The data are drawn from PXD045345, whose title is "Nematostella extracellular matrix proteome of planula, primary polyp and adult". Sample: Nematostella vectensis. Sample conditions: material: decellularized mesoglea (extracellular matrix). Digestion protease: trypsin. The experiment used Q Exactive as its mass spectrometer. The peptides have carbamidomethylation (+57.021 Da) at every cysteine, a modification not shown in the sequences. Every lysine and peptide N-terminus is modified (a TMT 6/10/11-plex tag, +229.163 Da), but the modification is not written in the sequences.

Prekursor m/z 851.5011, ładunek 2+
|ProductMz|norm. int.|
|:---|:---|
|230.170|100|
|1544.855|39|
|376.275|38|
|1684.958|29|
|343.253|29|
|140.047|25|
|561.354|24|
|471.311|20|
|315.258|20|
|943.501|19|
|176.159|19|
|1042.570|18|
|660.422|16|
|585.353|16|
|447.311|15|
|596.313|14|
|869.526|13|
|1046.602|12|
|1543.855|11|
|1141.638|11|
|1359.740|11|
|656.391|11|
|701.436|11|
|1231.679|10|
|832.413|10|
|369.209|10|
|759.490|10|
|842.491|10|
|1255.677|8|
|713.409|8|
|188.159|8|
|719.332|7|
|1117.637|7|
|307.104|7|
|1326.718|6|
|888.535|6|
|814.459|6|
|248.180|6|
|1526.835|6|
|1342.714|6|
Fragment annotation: 376.275 (y1 +K), 447.311 (y2 +A), 561.354 (y3 +N), 660.422 (y4 +V), 759.490 (y5 +V), 888.535 (y6 +E), 1046.602 (y8 +GT), 1117.637 (y9 +A), 1231.679 (y10 +N), 1359.740 (y11 +Q), 343.253 (b1 +I), 471.311 (b2 +Q), 585.353 (b3 +N), 656.391 (b4 +A), 713.409 (b5 +G), 814.459 (b6 +T), 943.501 (b7 +E), 1042.570 (b8 +V), 1141.638 (b9 +V), 1255.677 (b10 +N), 1326.718 (b11 +A), 1342.714 (y11-17), 315.258 (a1), 842.491 (precursor-18^2), 230.170 (cleaved tag)
Candidates, best first:
* IQNAGTEVVNAK	99%
Molecular formula: C68[13C]8H130N18[15N]2O23; Monoisotopic mass: 1700.9827 Da; Share of listed intensity explained: 67%; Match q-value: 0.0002